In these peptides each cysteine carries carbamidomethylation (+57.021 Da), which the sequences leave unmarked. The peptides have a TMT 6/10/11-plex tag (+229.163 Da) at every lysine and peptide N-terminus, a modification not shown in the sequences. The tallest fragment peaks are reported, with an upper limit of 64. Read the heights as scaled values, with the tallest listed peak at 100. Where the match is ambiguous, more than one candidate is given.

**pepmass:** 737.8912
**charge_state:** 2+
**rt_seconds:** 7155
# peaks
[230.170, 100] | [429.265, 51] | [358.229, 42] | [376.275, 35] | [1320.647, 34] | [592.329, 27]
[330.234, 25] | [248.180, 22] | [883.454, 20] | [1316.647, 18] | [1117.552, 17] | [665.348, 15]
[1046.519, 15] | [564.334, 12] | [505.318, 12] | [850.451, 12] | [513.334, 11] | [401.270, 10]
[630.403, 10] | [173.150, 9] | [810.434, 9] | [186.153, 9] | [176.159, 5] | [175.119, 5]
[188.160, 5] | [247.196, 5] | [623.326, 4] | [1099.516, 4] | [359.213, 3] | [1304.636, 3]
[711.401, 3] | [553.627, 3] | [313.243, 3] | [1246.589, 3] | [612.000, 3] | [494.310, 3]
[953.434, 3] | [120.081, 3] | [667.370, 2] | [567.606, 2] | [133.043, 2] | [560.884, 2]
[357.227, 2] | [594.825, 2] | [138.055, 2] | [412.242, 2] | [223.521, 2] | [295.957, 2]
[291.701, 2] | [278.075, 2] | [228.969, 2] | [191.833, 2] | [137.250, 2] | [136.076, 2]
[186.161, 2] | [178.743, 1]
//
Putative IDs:
* QAYFACEK (confident, 98%)
Mods: only the fixed ones
Chemical formula: C61[13C]8H105N13[15N]2O18S
Theoretical neutral mass: 1473.7692 Da
Precursor error: -0.9 ppm
Share of listed intensity explained: 67%
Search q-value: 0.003
Observed mass: 1473.768 Da
Stretches of unproven order: F4-A5
Identified fragments: imm F (120.08) | imm C(cam) (133.04) | imm Y (136.08) | whole tag (230.17) | a1 (330.23) | b1 (358.23) | y1 (376.28) | a2 (401.27) | b2-NH3 (412.24) | b2 (429.27) | y2 (505.32) | a3 (564.33) | b3 (592.33) | y3 (665.35) | b5 (810.43) | y5 (883.45) | b6-NH3 (953.43) | y6 (1046.52) | b7 (1099.52) | y7 (1117.55)

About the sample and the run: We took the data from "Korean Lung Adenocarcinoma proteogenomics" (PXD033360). The sample analysed here came from Homo sapiens. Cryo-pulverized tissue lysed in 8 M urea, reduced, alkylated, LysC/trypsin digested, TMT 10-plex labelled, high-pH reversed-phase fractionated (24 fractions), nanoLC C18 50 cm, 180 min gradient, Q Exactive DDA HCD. Protein digestion was performed with trypsin. MS2 spectra: HCD, acquired on Q Exactive.